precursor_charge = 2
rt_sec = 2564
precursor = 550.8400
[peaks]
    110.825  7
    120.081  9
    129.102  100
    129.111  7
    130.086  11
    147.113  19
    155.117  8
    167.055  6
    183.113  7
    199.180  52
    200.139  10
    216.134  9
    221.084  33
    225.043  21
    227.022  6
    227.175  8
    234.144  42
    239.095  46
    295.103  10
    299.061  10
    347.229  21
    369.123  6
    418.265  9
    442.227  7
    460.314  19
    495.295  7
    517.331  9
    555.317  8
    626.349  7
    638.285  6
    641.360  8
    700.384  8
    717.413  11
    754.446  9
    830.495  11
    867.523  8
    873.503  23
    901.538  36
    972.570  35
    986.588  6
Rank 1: KVREQLISK (secure, 99%)
Formula: C48H89N15O14
Error: -5.4 ppm
Explained intensity: 48%
Cleavages seen: 7 of 8
Precursor neutral mass: 1099.665 Da
Order not fixed by the main ion series: E4-Q5
Assigned peaks:
129.102: y1-H2O
234.144: y2
972.570: y8
873.503: y7
347.229: y3
460.314: y4
147.113: y1
130.086: y1-NH3
717.413: y6
754.446: b6
216.134: y2-H2O
700.384: y6-NH3
641.360: b5
495.295: b4-H2O

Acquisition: This sample is of Homo sapiens origin. Fragmented using HCD.